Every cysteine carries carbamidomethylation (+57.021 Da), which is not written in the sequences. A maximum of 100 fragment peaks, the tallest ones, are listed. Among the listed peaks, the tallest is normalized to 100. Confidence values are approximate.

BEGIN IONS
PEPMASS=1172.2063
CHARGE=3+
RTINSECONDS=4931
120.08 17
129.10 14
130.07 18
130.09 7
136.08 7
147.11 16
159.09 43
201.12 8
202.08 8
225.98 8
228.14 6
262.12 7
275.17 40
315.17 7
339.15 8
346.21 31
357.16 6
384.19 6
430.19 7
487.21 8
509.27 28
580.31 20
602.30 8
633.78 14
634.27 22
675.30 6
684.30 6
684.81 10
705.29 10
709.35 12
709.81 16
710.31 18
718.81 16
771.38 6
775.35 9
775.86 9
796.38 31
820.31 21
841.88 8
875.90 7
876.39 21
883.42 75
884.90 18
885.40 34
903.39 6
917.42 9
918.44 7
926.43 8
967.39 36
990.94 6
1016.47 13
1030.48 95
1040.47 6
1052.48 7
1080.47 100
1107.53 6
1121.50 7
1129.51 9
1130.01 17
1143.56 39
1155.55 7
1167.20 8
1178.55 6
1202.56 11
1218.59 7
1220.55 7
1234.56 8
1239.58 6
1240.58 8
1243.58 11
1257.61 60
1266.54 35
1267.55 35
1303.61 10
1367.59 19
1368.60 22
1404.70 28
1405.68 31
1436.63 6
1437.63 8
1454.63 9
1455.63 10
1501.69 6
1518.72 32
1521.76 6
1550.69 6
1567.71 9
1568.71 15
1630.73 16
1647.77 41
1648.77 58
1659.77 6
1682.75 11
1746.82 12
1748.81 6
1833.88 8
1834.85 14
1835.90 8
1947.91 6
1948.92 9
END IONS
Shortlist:
  KDQDM(+15.99)ADFIWTSLNSVENFNLFSSEAYAGAK [firm, 99%]
Calculated mass: 3513.6035 Da; Precursor error: -1.8 ppm; Precursor neutral mass: 3513.597 Da
Assigned peaks: imm(F) 120.08, y1-H2O+ 129.10, y1-NH3+ 130.09, imm(Y) 136.08, y1+ 147.11, imm(W) 159.09, y2-NH3+ 201.12, int NS 202.08, int LN 228.14, int NF 262.12, y3+ 275.17, int SLN 315.17, y4+ 346.21, int NSVE 430.19, b4+ 487.21, y5+ 509.27, y6+ 580.31, b10++ 633.78, b11-H2O++ 675.30, b11++ 684.30, b11++ isotope 684.81, b6+ 705.29, y7+ 709.35, b12-H2O++ 718.81, b13-H2O++ 775.35, b13-NH3++ 775.86, y8+ 796.38, b7+ 820.31, b15-H2O++ 875.90, b15-NH3++ 876.39, y9+ 883.42, b15++ 884.90, b15++ isotope 885.40, b8+ 967.39, b9-CH4SO+ 1016.47, y10+ 1030.48, b9+ 1080.47, b19++ 1129.51, b19++ isotope 1130.01, y11+ 1143.56, b21-NH3++ 1234.56, y12-NH3+ 1240.58, y12+ 1257.61, b10+ 1266.54, b10+ isotope 1267.55, b11+ 1367.59, b11+ isotope 1368.60, y13+ 1404.70, y25++ 1405.68, b12-H2O+ 1436.63, b12-H2O+ isotope 1437.63, b12+ 1454.63, b12+ isotope 1455.63, y14-NH3+ 1501.69, y14+ 1518.72, b13-NH3+ 1550.69, b13+ 1567.71, b13+ isotope 1568.71, y15-NH3+ 1630.73, y15+ 1647.77, y15+ isotope 1648.77, y16+ 1746.82, y17+ 1833.88, y18+ 1947.91, y18+ isotope 1948.92

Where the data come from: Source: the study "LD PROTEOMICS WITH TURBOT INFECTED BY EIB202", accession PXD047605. The origin of the sample is Scophthalmus maximus. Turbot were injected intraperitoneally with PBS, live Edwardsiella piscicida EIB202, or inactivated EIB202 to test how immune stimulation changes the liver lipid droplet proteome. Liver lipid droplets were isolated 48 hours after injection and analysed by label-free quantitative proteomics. Sample conditions: material: liver lipid droplets; time: 48 hours post-injection; treatment: PBS injection (control). The proteins underwent trypsin digestion. Instrument: Q Exactive HF; fragmentation: HCD.